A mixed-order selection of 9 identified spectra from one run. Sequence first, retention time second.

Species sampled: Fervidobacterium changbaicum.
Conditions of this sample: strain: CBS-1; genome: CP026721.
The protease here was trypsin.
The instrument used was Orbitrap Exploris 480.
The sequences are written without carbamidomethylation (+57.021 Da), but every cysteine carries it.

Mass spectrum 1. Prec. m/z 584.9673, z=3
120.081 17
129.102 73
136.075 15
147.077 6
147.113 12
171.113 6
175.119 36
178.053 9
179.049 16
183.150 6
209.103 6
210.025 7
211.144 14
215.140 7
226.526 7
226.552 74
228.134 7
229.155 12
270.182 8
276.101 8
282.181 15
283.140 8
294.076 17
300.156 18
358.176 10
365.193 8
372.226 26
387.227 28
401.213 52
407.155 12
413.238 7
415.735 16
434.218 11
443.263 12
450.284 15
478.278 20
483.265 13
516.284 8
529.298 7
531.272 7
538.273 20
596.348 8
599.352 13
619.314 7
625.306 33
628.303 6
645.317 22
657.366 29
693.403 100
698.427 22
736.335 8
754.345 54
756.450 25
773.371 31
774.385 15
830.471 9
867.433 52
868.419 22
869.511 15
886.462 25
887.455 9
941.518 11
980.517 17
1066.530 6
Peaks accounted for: 175.119 is y1 +R, 401.213 is y3 +PE, 538.273 is y4 +H, 625.306 is y5 +S, 754.345 is y6 +E, 867.433 is y7 +L, 434.218 is y7^2, 980.517 is y8 +I, 619.314 is y10^2 +EQ, 516.284 is b5, 645.317 is b6 +E, 773.371 is b7 +Q, 886.462 is b8 +I, 736.335 is y6-H2O, 628.303 is b6-NH3
Match: KSQTAEQILESHPER (confident)
Elution time: 26.9 minutes

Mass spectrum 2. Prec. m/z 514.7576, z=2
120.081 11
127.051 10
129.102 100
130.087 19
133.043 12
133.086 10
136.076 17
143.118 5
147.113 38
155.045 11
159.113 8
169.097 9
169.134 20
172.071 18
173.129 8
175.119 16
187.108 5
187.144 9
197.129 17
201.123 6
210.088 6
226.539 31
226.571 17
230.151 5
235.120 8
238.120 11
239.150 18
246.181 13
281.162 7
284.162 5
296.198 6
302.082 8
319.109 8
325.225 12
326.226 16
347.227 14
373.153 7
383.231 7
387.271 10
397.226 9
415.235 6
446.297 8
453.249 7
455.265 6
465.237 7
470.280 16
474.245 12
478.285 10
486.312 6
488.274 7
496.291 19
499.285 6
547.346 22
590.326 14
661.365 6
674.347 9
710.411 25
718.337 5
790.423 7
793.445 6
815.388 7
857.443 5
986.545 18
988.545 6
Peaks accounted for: 147.113 is y1 +K, 246.181 is y2 +V, 347.227 is y3 +T, 446.297 is y4 +V, 547.346 is y5 +T, 710.411 is y6 +Y, 857.443 is y7 +M[Oxidation], 172.071 is b2 +GN, 319.109 is b3 +M[Oxidation], 129.102 is y1-H2O, 130.087 is y1-NH3, 793.445 is y7-CH4SO, 155.045 is b2-NH3, 302.082 is b3-NH3, 465.237 is YTVT internal, 136.076 is imm. Y
Match: GNM[Oxidation]YTVTVK (confident)
Elution time: 27.7 minutes

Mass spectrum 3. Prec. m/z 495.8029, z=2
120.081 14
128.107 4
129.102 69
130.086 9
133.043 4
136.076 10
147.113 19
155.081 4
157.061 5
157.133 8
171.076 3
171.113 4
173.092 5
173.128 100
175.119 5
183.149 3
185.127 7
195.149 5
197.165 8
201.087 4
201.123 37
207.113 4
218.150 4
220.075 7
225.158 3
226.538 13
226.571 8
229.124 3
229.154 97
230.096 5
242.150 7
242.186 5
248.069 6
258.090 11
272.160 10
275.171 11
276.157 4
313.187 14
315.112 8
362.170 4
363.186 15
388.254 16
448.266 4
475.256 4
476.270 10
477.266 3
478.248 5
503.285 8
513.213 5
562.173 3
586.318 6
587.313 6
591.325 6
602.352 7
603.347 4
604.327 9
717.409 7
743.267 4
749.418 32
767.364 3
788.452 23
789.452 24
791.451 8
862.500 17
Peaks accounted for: 147.113 is y1 +K, 218.150 is y2 +A, 275.171 is y3 +G, 388.254 is y4 +I, 503.285 is y5 +D, 602.352 is y6 +V, 749.418 is y7 +F, 862.500 is y8 +L, 242.186 is b2 +KL, 603.347 is b5 +FVD, 129.102 is y1-H2O, 130.086 is y1-NH3, 201.123 is y2-NH3, 225.158 is b2-NH3, 586.318 is b5-NH3, 242.150 is IGA internal, 362.170 is FVD internal, 475.256 is LFVD internal, 120.081 is imm. F
Match: KLFVDIGAK (confident)
Elution time: 47.5 minutes

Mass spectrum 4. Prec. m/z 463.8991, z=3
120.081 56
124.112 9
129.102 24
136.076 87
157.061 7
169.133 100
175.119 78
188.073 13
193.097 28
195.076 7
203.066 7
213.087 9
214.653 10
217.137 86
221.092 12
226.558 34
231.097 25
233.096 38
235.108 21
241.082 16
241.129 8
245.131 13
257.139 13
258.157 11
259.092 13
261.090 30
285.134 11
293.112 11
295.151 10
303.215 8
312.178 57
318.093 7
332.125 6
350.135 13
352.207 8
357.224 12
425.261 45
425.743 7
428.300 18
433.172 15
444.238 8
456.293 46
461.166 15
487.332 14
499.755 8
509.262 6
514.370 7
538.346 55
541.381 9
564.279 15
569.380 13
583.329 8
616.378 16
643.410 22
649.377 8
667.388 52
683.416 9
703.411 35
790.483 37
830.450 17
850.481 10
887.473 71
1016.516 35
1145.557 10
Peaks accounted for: 175.119 is y1 +R, 312.178 is y2 +H, 425.261 is y3 +I, 538.346 is y4 +L, 667.388 is y5 +E, 830.450 is y6 +Y, 887.473 is y7 +G, 444.238 is y7^2, 1016.516 is y8 +E, 1145.557 is y9 +E, 245.131 is b2 +IM, 295.151 is y2-NH3, 649.377 is y5-H2O, 499.755 is y8-H2O^2, 564.279 is y9-H2O^2, 217.137 is a2, 193.097 is GY-CO internal, 221.092 is GY internal, 231.097 is EE-CO internal, 233.096 is ME-CO internal, 241.082 is EE-H2O internal, 259.092 is EE internal, 261.090 is ME internal, 293.112 is YE internal, 332.125 is EGY-H2O internal, 350.135 is EGY internal, 136.076 is imm. Y
Match: IMEEGYELIHR (confident)
Elution time: 53.4 minutes

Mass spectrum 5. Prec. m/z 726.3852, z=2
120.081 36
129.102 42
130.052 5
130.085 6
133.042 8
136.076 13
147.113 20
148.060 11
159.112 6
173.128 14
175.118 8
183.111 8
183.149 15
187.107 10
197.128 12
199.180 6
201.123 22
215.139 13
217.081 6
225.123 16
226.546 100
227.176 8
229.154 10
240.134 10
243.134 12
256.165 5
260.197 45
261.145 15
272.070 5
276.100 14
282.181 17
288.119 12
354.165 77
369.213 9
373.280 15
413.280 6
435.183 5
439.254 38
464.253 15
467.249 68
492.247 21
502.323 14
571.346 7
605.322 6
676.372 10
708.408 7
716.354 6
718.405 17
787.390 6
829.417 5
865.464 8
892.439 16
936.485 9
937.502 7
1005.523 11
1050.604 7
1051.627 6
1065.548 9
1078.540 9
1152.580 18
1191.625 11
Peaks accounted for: 148.060 is y1 +E, 261.145 is y2 +L, 502.323 is y4 +KL, 718.405 is y6 +SE, 865.464 is y7 +F, 1065.548 is y9 +EA, 1152.580 is y10 +S, 201.123 is b2 +LS, 1078.540 is b10, 1191.625 is b11 +L, 130.052 is y1-H2O, 243.134 is y2-H2O, 183.111 is b2-H2O, 282.181 is b3-H2O, 369.213 is b4-H2O, 716.354 is b7-H2O, 173.128 is a2, 288.119 is SEA internal, 492.247 is FSEK internal, 120.081 is imm. F
Match: LSVSEAFSEKLLE (confident)
Elution time: 84.0 minutes

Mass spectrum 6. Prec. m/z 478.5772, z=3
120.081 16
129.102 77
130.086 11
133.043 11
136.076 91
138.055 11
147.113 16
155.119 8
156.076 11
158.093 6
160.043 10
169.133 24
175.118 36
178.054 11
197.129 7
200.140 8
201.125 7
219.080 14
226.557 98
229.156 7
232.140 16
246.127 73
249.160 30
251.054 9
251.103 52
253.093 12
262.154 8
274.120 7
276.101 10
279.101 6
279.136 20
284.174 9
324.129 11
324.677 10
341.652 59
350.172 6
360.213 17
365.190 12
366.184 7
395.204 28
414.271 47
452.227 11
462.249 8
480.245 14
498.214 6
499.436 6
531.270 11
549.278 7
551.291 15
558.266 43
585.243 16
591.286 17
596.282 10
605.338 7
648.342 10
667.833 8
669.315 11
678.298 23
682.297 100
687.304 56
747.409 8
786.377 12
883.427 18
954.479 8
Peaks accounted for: 175.118 is y1 +R, 232.140 is y2 +G, 395.204 is y3 +Y, 558.266 is y4 +Y, 687.304 is y5 +E, 786.377 is y6 +V, 883.427 is y7 +P, 954.479 is y8 +A, 667.833 is y11^2 +KDH, 551.291 is b5, 648.342 is b6 +P, 324.677 is b6^2, 747.409 is b7 +V, 158.093 is y1-NH3, 462.249 is b4-H2O, 324.129 is DHA internal, 452.227 is KDHA internal, 136.076 is imm. Y
Match: VKDHAPVEYYGR (confident)
Elution time: 19.7 minutes

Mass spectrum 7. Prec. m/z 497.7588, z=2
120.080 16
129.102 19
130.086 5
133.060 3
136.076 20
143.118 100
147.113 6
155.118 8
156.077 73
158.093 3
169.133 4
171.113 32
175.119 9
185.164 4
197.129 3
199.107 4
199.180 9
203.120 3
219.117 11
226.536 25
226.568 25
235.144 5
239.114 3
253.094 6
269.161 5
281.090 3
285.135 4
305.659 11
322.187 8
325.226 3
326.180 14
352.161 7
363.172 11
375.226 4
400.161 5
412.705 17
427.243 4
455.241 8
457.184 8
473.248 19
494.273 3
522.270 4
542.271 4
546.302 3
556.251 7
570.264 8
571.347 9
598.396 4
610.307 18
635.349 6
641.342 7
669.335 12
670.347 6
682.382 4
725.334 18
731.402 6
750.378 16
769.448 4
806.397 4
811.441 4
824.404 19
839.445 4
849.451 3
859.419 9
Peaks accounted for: 156.077 is y1 +H, 269.161 is y2 +L, 326.180 is y3 +G, 473.248 is y4 +F, 610.307 is y5 +H, 305.659 is y5^2, 725.334 is y6 +D, 363.172 is y6^2, 824.404 is y7 +V, 412.705 is y7^2, 171.113 is b2 +GI, 522.270 is b5 +VDH, 669.335 is b6 +F, 839.445 is b8 +GL, 455.241 is y4-H2O, 806.397 is y7-H2O, 143.118 is a2, 494.273 is a5, 641.342 is a6, 811.441 is a8, 253.094 is DH internal, 285.135 is HF internal, 352.161 is VDH internal, 400.161 is DHF internal, 457.184 is DHFG internal, 120.080 is imm. F
Match: GIVDHFGLH (confident)
Elution time: 53.8 minutes

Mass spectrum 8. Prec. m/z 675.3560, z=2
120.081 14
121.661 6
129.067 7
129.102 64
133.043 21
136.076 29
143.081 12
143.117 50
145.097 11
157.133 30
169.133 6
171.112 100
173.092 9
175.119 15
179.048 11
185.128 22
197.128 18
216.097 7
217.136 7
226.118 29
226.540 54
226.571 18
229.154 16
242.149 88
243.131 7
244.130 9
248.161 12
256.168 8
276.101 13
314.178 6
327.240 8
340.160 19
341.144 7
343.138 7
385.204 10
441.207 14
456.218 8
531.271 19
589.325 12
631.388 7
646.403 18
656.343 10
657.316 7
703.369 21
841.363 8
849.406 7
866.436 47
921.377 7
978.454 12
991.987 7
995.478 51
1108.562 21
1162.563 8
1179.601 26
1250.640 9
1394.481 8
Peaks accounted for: 248.161 is y2 +KT, 589.325 is y6, 703.369 is y7 +N, 866.436 is y8 +Y, 995.478 is y9 +E, 1108.562 is y10 +L, 1179.601 is y11 +A, 1250.640 is y12 +A, 171.112 is b2 +VA, 242.149 is b3 +A, 849.406 is y8-NH3, 978.454 is y9-NH3, 1162.563 is y11-NH3, 143.117 is a2, 143.081 is AA internal, 157.133 is AL-CO internal, 185.128 is AL internal, 243.131 is LE internal, 343.138 is NGGN internal, 136.076 is imm. Y
Match: VAALEYNGGNIKT (confident)
Elution time: 47.8 minutes

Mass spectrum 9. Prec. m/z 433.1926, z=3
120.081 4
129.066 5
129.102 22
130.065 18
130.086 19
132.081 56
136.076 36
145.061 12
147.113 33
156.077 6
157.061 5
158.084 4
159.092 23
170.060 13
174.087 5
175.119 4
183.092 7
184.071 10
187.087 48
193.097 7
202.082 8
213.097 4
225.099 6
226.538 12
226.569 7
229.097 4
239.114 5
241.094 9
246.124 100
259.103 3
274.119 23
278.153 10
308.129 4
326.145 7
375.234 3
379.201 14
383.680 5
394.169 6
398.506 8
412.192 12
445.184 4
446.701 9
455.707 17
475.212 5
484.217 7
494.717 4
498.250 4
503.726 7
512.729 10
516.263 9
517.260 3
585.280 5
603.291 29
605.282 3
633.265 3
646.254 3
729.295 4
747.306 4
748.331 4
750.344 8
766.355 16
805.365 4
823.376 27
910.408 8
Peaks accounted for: 147.113 is y1 +K, 278.153 is y2 +M, 379.201 is y3 +T, 516.263 is y4 +H, 603.291 is y5 +S, 766.355 is y6 +Y, 383.680 is y6^2, 823.376 is y7 +G, 412.192 is y7^2, 910.408 is y8 +S, 455.707 is y8^2, 484.217 is y9^2 +G, 512.729 is y10^2 +G, 274.119 is b2 +SW, 129.102 is y1-H2O, 130.086 is y1-NH3, 498.250 is y4-H2O, 585.280 is y5-H2O, 805.365 is y7-H2O, 446.701 is y8-H2O^2, 475.212 is y9-H2O^2, 503.726 is y10-H2O^2, 246.124 is a2, 145.061 is GS internal, 184.071 is GGS-H2O internal, 202.082 is GGS internal, 225.099 is SH internal, 239.114 is HT internal, 259.103 is GGSG internal, 326.145 is SHT internal, 445.184 is GYSH internal, 136.076 is imm. Y, 159.092 is imm. W
Match: SWGGSGYSHTMK (confident)
Elution time: 22.9 minutes